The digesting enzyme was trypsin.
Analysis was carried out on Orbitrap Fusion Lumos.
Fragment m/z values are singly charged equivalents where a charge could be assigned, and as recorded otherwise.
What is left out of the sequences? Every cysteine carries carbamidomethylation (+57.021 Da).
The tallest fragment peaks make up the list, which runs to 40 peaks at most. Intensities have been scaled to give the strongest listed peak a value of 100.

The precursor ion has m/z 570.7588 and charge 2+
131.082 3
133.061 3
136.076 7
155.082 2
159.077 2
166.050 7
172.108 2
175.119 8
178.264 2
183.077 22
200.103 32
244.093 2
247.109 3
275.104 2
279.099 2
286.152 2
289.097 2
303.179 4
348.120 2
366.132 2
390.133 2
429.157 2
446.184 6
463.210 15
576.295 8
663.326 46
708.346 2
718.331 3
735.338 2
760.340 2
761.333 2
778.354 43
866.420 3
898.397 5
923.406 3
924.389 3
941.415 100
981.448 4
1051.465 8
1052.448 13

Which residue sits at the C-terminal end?
That is arginine (R).

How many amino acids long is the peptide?
9 residues in total.

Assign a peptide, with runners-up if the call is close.
* AQYDSICQR 0.99

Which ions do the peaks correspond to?
m/z 175.119: y1
m/z 303.179: y2
m/z 463.210: y3
m/z 576.295: y4
m/z 663.326: y5
m/z 778.354: y6
m/z 941.415: y7
m/z 200.103: b2
m/z 286.152: y2-NH3
m/z 446.184: y3-NH3
m/z 760.340: y6-H2O
m/z 761.333: y6-NH3
m/z 923.406: y7-H2O
m/z 924.389: y7-NH3
m/z 1051.465: y8-H2O
m/z 1052.448: y8-NH3
m/z 183.077: b2-NH3
m/z 172.108: a2
m/z 279.099: int YD
m/z 289.097: int CQ
m/z 348.120: int YDS-H2O
m/z 366.132: int YDS
m/z 136.076: imm(Y)

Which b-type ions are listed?
b2.

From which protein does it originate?
Keratin, type II cytoskeletal 1 (Krt1, P04104), residues 364 to 372.

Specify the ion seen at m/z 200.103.
m/z 200.103: b2, the first 2 residues (AQ), charge 1+.

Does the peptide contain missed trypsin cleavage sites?
There are none.